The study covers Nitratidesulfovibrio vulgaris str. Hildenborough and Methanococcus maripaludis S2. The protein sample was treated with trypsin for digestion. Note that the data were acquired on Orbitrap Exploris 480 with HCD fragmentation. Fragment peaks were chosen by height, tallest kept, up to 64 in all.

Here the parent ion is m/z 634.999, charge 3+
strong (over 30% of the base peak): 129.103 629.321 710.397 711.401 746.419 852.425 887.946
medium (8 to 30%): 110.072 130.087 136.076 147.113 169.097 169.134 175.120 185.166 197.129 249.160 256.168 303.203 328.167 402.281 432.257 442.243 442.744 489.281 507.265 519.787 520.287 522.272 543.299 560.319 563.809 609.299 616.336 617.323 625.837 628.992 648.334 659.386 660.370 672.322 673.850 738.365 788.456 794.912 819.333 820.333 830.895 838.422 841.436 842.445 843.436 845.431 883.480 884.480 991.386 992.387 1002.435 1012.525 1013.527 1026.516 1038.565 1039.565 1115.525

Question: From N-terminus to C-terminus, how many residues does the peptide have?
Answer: 17 residues in total.

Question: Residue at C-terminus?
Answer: Lysine (K).

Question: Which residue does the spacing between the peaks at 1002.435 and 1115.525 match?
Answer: Difference 113.090, in line with leucine or isoleucine (L/I) (residue mass 113.084).

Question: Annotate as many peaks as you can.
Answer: y1 +K = 147.11 | y3 +GV = 303.20 | y7 = 788.46 | y11^2 = 616.34 | y12^2 +D = 673.85 | y13^2 +E = 738.37 | y14^2 +I = 794.91 | y15^2 +D = 852.43 | y16^2 +A = 887.95 | b6 = 672.32 | b9 +ENS = 1002.44 | b10 +L = 1115.53 | y1-H2O = 129.10 | y1-NH3 = 130.09 | y10-NH3^2 = 543.30 | precursor-H2O^3 = 628.99 | precursor-NH3^3 = 629.32 | internal VGV = 256.17

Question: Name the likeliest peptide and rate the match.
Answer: KADIEDENSLKEEVGVK (0.99)

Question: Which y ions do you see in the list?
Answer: y1, y3, y7, y11, y12, y13, y14, y15 and y16.

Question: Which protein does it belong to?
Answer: Conserved hypothetical archaeal protein (MMP0177, Q6M0U1, Methanococcus maripaludis), residues 47 to 63.

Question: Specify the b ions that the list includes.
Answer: b6, b9 and b10.